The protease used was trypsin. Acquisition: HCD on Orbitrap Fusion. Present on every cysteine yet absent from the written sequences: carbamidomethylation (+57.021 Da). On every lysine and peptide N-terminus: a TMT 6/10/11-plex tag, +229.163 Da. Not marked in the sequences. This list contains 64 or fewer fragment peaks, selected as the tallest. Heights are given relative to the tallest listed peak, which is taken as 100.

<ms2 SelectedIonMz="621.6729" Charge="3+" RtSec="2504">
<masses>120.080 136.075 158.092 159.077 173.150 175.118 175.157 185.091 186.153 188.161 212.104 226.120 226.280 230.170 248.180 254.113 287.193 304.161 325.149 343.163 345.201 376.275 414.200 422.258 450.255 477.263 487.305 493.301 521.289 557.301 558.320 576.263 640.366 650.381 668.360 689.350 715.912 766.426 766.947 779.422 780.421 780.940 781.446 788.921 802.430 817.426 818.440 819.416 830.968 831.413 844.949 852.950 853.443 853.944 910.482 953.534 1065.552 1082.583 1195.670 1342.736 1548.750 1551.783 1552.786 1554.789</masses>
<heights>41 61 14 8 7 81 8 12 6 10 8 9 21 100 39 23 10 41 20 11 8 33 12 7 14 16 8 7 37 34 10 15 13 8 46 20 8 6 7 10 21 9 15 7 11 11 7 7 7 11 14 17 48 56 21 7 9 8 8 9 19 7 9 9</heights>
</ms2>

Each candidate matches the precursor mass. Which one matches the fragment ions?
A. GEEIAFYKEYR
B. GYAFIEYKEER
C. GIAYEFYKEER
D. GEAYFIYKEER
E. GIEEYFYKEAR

Candidate B. Matching b and y ions: 4 for A, 17 for B, 10 for C, 10 for D and 4 for E.

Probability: 0.99
Fragment assignments:
- y1+, 175.118
- y2+, 304.161
- y5+, 953.534
- y5++, 477.263
- y6+, 1082.583
- y7+, 1195.670
- y8+, 1342.736
- y10++, 788.921
- b1+, 287.193
- b2+, 450.255
- b3+, 521.289
- b4+, 668.360
- b5+, 781.446
- b6+, 910.482
- b8++, 715.912
- b9++, 780.421
- b10++, 844.949
- y1-NH3+, 158.092
- y6-NH3+, 1065.552
- a2+, 422.258
- a3+, 493.301
- a4+, 640.366
- int KE, 487.305
- imm(F), 120.080
- imm(Y), 136.075
- cleaved tag, 230.170